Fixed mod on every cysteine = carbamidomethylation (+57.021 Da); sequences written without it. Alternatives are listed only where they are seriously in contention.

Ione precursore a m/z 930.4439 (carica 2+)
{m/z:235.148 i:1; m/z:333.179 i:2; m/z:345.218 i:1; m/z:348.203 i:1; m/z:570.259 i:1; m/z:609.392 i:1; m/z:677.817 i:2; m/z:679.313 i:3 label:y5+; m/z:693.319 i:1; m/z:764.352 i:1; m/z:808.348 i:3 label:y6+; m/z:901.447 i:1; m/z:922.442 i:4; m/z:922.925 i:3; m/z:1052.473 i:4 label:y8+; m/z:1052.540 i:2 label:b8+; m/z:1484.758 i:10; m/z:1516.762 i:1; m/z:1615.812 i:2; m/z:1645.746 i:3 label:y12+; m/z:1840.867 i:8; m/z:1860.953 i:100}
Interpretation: TIYESK(hib)MIEYDPER, about even, 40%
Precursor neutral mass: 1858.873 Da

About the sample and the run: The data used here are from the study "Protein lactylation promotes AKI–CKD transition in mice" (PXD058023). The sample was obtained from Mus musculus. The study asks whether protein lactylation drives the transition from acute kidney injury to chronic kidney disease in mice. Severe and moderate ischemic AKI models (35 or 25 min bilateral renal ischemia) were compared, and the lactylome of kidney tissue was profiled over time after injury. The sample: material: kidney. Proteolysis: trypsin. Mass spectrometer: timsTOF Pro. Fragments with a clear isotope pattern were recalculated as singly charged ions.